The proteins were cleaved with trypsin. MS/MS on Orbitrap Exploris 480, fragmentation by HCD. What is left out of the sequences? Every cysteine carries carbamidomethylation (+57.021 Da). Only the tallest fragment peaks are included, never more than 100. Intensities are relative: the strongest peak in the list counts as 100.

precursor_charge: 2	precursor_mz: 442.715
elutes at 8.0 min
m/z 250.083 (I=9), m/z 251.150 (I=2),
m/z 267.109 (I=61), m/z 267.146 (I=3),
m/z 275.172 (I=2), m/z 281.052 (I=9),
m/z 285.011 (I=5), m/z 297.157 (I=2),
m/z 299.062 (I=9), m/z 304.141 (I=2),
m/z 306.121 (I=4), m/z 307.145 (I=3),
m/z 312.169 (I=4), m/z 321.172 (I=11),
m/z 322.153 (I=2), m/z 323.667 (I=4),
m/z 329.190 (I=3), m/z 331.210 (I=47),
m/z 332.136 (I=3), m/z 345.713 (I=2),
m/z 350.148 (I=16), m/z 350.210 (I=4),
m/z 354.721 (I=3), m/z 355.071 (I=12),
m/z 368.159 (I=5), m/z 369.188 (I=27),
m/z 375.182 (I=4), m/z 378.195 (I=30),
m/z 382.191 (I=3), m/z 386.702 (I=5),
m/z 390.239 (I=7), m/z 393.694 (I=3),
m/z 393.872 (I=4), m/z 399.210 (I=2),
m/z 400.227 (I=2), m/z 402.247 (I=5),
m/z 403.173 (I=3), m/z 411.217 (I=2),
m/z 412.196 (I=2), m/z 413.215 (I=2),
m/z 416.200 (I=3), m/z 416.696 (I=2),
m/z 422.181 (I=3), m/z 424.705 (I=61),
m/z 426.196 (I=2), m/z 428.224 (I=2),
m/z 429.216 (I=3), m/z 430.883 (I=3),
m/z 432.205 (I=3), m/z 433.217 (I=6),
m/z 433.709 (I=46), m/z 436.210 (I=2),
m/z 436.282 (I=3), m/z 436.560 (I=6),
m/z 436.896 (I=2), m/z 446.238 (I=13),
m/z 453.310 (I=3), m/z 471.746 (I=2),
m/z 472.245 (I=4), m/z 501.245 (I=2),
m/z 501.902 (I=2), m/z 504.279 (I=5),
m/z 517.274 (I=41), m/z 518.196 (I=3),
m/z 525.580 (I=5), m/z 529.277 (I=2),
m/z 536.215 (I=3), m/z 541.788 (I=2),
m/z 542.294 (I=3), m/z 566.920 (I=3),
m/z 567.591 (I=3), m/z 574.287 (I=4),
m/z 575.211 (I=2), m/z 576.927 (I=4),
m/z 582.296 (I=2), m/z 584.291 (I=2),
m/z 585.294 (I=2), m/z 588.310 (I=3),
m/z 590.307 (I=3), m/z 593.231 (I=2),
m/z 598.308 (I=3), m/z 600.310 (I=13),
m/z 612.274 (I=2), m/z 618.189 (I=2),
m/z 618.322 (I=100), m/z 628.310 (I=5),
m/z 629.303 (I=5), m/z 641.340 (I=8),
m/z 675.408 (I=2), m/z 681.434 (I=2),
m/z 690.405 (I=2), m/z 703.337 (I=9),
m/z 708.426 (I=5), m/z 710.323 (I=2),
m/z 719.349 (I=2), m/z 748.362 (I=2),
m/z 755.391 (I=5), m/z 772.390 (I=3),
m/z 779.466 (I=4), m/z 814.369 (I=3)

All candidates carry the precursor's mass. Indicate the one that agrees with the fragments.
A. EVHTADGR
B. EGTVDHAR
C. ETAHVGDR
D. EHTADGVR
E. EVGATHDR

Choice D, EHTADGVR.

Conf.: 99%
Labelled peaks: y3 331.21, y4 446.24, y5 517.27, y6 618.32, y7++ 378.20, b2 267.11, b3 368.16, y4-H2O 428.22, y6-H2O 600.31, y7-H2O++ 369.19, b3-H2O 350.15, b5-H2O 536.22, b6-H2O 593.23, precursor-H2O++ 433.71